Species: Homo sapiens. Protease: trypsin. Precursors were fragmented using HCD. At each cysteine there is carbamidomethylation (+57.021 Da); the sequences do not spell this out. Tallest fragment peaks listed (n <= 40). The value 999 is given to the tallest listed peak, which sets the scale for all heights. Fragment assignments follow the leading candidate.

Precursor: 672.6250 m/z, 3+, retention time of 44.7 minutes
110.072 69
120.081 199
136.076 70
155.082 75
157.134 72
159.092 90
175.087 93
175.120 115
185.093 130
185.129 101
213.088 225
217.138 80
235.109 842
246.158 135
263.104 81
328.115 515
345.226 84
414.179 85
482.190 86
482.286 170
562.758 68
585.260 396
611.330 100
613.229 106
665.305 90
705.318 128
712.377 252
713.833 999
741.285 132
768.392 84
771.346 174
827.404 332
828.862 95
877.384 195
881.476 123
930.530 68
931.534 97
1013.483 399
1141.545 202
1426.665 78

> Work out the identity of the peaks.
175.120 [y1] | 246.158 [y2] | 345.226 [y3] | 482.286 [y4] | 611.330 [y5] | 712.377 [y6] | 827.404 [y7] | 1013.483 [y8] | 1141.545 [y9] | 665.305 [y11++] | 1426.665 [y12] | 713.833 [y12++] | 771.346 [y13++] | 828.862 [y14++] | 877.384 [y15++] | 585.260 [y15+++] | 263.104 [b2] | 562.758 [y9-NH3++] | 705.318 [y12-NH3++] | 235.109 [a2] | 155.082 [internal PG] | 185.093 [internal PD-CO] | 213.088 [internal PD] | 328.115 [internal PDD] | 414.179 [internal PGMQ] | 482.190 [internal PDDPG] | 613.229 [internal PDDPGM] | 110.072 [H immonium] | 120.081 [F immonium] | 159.092 [W immonium]

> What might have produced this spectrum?
DFPDDPGMQWDTEHVAR
Match confidence: very strong, 99%